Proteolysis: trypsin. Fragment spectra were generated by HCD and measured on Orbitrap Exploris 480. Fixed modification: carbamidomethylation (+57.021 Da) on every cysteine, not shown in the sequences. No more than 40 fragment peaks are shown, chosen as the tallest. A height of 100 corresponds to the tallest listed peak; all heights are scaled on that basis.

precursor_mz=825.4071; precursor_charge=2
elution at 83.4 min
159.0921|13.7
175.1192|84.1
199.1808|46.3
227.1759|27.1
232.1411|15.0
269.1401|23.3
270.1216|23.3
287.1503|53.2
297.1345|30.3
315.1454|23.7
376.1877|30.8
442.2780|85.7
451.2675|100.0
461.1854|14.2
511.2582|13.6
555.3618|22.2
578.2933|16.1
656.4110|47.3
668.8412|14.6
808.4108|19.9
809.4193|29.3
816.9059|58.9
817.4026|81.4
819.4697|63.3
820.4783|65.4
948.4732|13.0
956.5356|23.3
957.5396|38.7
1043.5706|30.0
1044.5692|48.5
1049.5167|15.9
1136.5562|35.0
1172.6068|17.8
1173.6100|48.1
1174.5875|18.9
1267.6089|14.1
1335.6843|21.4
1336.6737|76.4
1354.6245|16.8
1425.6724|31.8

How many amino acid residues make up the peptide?
Peptide length = 13 residues.

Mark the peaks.
  175.12 y1+ +R
  232.14 y2+ +G
  442.28 y4+ +PL
  555.36 y5+ +L
  656.41 y6+ +T
  819.47 y7+ +Y
  956.54 y8+ +H
  1043.57 y9+ +S
  1172.61 y10+ +E
  315.15 b2+ +QW
  578.29 y10-NH3++
  297.13 b2-H2O+
  461.19 b3-NH3+
  287.15 a2+
  159.09 W immonium
  820.48 y7+ iso1

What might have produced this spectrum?
* QWYESHYTLPLGR [secure]

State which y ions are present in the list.
y1, y2, y4, y5, y6, y7, y8, y9 and y10.

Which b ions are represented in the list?
b2.